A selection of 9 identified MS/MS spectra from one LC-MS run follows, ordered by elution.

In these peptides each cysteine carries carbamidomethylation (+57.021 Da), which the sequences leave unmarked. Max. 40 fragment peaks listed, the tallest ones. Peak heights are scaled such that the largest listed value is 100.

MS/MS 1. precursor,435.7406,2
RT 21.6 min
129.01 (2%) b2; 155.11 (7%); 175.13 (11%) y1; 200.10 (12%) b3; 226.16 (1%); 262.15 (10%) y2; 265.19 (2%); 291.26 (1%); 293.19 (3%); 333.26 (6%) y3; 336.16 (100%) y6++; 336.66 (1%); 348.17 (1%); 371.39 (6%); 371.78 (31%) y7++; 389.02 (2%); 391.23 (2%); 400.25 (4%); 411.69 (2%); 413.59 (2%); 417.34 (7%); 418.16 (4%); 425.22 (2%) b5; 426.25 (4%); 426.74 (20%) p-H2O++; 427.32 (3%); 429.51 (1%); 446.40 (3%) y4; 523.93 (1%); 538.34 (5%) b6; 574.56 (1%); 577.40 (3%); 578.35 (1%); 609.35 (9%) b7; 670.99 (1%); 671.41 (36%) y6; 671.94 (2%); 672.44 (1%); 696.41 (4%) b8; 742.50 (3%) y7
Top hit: GAAPQLASR
Confidence: 0.99

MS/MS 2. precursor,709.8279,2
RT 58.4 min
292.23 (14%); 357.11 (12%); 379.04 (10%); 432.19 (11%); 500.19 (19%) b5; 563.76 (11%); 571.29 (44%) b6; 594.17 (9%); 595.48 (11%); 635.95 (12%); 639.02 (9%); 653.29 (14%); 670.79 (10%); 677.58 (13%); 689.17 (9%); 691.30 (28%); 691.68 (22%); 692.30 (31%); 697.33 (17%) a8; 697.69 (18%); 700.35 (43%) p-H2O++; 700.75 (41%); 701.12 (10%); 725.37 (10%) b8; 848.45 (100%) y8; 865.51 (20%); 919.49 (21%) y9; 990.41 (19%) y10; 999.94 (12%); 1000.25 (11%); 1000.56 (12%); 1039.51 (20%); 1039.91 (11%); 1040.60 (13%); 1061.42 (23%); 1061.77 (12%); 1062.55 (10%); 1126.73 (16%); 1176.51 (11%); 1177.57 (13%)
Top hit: AEEVAAPGFADDAR
Confidence: 0.90

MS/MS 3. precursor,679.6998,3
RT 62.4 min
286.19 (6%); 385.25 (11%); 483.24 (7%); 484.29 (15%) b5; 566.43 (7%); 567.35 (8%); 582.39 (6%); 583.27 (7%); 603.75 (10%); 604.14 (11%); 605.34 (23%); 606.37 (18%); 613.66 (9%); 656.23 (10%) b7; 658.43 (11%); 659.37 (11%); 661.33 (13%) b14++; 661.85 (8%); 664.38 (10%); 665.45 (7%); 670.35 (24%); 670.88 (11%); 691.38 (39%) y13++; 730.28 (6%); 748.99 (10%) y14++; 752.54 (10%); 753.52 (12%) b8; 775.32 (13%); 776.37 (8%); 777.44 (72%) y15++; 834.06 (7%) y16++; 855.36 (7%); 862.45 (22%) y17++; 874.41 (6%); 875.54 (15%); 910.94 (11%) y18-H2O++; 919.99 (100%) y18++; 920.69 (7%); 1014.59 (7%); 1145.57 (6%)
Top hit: VVDGLGDPIDGKGPVTDVKR
Confidence: 0.90

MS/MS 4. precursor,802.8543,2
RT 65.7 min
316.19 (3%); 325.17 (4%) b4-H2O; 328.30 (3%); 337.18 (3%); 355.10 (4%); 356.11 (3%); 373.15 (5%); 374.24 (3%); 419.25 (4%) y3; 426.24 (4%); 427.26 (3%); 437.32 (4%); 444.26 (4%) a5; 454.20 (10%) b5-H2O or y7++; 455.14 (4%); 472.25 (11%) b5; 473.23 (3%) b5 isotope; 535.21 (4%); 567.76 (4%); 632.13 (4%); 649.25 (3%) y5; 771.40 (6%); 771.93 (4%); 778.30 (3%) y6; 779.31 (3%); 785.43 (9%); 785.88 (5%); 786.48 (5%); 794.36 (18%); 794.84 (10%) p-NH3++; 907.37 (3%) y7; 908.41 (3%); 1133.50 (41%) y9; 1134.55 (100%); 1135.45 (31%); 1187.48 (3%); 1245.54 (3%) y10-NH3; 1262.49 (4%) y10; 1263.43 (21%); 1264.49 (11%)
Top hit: VGSVEPEEEDDMLR
Confidence: 0.90

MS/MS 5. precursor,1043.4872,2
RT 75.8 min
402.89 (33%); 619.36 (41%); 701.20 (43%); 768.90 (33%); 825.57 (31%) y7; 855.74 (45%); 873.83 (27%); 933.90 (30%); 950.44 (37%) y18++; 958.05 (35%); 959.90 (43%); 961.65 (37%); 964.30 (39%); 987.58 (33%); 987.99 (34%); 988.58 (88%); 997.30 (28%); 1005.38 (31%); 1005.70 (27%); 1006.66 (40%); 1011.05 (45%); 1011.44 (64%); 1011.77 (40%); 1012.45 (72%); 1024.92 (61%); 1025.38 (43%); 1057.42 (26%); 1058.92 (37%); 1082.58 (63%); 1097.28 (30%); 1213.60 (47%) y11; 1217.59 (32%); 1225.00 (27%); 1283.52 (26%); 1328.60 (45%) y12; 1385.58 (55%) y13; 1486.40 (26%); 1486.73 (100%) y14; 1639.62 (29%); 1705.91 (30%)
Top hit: SVVQSVTGDEATSYGEISEK
Confidence: 0.90

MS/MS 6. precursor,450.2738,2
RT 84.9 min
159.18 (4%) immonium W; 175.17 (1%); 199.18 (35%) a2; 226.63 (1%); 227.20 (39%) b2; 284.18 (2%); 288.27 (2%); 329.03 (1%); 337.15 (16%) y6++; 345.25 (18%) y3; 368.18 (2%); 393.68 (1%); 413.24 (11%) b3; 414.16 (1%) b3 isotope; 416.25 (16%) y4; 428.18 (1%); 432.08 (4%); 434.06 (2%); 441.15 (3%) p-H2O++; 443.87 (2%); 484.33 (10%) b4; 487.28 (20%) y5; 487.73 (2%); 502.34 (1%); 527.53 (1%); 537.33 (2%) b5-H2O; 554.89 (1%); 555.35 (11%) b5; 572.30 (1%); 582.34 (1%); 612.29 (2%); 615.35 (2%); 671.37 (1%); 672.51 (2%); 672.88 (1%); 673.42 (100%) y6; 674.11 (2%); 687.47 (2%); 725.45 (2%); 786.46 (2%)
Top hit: LLWAAGLR
Confidence: 0.99

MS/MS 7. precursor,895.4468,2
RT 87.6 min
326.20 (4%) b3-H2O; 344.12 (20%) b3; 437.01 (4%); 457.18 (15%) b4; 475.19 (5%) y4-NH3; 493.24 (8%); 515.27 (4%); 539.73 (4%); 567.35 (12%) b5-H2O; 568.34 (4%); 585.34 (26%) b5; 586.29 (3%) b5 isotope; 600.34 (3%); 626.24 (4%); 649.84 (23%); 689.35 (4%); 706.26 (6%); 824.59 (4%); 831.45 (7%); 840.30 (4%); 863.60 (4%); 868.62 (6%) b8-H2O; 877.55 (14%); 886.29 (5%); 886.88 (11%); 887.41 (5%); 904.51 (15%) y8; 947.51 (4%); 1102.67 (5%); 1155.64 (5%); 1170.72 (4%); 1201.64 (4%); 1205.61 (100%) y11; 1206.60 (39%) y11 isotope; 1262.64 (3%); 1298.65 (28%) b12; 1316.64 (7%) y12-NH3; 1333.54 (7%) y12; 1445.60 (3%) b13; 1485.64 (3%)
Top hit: TELLQPGM[Oxidation]PDEAFVVK
Confidence: 0.90

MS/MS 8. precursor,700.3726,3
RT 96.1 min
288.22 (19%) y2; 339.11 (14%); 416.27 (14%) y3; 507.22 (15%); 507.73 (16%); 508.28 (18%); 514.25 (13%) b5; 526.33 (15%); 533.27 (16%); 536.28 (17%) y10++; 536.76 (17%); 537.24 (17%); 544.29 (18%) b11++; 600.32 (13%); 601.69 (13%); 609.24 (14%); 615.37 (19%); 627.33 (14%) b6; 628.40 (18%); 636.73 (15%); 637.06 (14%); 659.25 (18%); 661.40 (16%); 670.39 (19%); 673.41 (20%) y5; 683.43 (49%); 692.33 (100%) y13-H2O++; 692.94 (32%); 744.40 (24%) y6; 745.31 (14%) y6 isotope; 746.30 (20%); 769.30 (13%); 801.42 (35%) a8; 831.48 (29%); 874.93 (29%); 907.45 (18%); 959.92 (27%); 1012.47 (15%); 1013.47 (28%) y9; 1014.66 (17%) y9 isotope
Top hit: VATEIIAMTVGPTAAQEQLR
Confidence: 0.90

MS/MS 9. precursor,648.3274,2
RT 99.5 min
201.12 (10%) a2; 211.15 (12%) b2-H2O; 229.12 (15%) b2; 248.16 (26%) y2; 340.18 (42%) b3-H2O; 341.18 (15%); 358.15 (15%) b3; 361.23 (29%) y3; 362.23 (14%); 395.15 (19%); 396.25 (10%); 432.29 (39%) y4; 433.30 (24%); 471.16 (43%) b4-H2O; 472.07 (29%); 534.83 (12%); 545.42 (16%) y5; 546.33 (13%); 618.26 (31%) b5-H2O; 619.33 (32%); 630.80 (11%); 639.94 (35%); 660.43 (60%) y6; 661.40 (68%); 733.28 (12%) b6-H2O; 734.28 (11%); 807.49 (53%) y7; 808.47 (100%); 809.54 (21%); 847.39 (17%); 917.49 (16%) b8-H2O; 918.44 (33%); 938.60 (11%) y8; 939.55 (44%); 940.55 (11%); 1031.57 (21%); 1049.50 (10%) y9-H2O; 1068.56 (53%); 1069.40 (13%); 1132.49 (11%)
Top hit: EVEMFDLALTK
Confidence: 0.99

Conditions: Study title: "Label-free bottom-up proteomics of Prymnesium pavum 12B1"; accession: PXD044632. Species of origin: Prymnesium parvum. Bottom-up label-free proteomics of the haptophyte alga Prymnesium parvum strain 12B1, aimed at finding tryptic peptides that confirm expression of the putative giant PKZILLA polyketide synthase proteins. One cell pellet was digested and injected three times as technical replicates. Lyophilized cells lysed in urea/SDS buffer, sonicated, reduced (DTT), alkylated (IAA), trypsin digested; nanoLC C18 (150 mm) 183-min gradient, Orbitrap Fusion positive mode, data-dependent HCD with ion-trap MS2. Digestion of the proteins employed trypsin. MS2 spectra: CID, acquired on Orbitrap Fusion. MS2 resolution: low (0.5 m/z tolerance).